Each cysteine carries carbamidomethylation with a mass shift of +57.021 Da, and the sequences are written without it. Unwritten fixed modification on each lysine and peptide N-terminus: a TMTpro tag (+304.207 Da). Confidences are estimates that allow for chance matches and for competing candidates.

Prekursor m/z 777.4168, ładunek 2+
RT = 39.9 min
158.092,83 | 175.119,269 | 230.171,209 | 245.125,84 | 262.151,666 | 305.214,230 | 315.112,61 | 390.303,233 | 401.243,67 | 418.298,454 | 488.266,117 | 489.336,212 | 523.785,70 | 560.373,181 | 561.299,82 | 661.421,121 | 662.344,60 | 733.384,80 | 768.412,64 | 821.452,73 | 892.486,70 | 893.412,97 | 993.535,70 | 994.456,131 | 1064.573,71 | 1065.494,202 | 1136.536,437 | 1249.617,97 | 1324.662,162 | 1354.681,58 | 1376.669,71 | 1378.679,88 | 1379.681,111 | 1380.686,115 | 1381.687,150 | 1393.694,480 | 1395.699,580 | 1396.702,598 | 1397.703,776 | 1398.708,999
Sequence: LAATCATAVESR, 99%
Modified residues: only the fixed ones; Calculated monoisotopic mass: 1552.8204 Da; Protein's organism: Arabidopsis thaliana
Matched peaks:
mz,ion
262.151,y2
418.298,b1
1136.536,y11
175.119,y1
390.303,a1
305.214,intact tag
489.336,b2
1065.494,y10
560.373,b3
994.456,y9
661.421,b4
893.412,y8
245.125,y2-NH3
158.092,y1-NH3
561.299,y5
733.384,y7
821.452,b5
1064.573,b8
993.535,b7
892.486,b6
768.412,parent-H2O^2+
662.344,y6

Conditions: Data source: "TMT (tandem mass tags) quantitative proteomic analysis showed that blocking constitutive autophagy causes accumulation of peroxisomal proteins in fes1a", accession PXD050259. The sample under study is from Arabidopsis thaliana. Experimental condition: material: seedlings; medium: MS solid medium. Proteolysis: trypsin. Fragment spectra were generated by HCD and measured on Q Exactive HF.